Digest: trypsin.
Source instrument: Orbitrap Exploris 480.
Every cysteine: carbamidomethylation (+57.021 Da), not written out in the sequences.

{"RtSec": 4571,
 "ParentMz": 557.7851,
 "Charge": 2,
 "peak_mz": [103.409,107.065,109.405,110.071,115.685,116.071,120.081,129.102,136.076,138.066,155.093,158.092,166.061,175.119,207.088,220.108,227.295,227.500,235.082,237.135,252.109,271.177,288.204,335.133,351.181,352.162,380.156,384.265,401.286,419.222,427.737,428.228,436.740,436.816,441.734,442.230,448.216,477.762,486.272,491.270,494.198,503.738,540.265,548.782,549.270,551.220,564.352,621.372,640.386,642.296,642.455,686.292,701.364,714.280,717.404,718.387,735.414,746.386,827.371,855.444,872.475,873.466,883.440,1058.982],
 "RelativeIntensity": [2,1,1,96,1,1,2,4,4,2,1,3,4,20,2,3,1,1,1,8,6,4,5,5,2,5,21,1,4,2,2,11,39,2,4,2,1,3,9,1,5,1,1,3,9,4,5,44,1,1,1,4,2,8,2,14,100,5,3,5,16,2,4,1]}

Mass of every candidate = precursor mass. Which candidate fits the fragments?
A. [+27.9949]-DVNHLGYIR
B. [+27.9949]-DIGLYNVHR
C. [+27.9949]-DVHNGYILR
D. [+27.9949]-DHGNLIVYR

Answer: C, [+27.9949]-DVHNGYILR.

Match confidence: 0.90
Marked peaks:
| m/z | ion |
|---|---|
| 110.071 | Imm-H |
| 136.076 | Imm-Y |
| 158.092 | y_1-NH3 |
| 175.119 | y_1 |
| 237.135 | VH internal |
| 252.109 | HN internal |
| 271.177 | y_2-NH3 |
| 288.204 | y_2 |
| 335.133 | NGY internal |
| 352.162 | a_3 |
| 380.156 | b_3 |
| 401.286 | y_3 |
| 428.228 | y_7-NH3++ |
| 436.740 | y_7++ |
| 448.216 | NGYI internal |
| 477.762 | y_8-NH3++ |
| 486.272 | y_8++ |
| 494.198 | b_4 |
| 548.782 | precursor-H2O++ |
| 549.270 | precursor-NH3++ |
| 551.220 | b_5 |
| 564.352 | y_4 |
| 621.372 | y_5 |
| 686.292 | a_6 |
| 714.280 | b_6 |
| 718.387 | y_6-NH3 |
| 735.414 | y_6 |
| 827.371 | b_7 |
| 855.444 | y_7-NH3 |
| 872.475 | y_7 |